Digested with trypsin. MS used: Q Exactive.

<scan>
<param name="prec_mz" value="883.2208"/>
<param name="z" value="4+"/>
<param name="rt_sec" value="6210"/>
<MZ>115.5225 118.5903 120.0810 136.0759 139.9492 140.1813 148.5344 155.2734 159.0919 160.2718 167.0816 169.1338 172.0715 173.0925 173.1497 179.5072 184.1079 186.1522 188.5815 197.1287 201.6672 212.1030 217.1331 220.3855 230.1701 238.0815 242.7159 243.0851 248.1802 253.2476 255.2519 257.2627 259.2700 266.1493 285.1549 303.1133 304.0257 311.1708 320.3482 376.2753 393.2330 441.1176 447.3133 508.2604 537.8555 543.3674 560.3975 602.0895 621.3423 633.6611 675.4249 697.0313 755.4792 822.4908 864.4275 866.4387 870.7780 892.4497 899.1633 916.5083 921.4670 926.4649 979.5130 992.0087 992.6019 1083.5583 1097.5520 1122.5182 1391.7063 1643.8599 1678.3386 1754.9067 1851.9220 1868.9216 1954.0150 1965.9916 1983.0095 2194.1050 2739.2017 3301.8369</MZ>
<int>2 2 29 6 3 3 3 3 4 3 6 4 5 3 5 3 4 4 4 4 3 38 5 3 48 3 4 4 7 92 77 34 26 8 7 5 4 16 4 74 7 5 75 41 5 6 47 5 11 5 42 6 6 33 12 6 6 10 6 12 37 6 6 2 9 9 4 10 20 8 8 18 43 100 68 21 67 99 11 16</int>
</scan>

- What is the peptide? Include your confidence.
  [TMT6plex]-YDINEEELRPFFSLPNVMNGLFDLAK[TMT6plex]
Confidence in the match: almost certain, 99%

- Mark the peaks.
  y1 = 376.2753; y2 = 447.3133; y3 = 560.3975; y4 = 675.4249; y5 = 822.4908; y7 = 992.6019; b1 = 393.2330; b2 = 508.2604; b3 = 621.3423; b5 = 864.4275; b7 = 1122.5182; b9 = 1391.7063; b14 = 1983.0095; b14²⁺ = 992.0087; b16 = 2194.1050; b16²⁺ = 1097.5520; y3-NH3 = 543.3674; b13-H2O = 1851.9220; b13-H2O²⁺ = 926.4649; b14-NH3 = 1965.9916; NG internal = 172.0715; PN-CO internal = 184.1079; PN internal = 212.1030; NGL internal = 285.1549; MNG internal = 303.1133; PNV internal = 311.1708; immonium F = 120.0810; immonium Y = 136.0759; cleaved tag = 230.1701

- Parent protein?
  oligopeptidase A (KIW84_023900, A0A9D5BCB2, Pisum sativum), residues 442 to 467.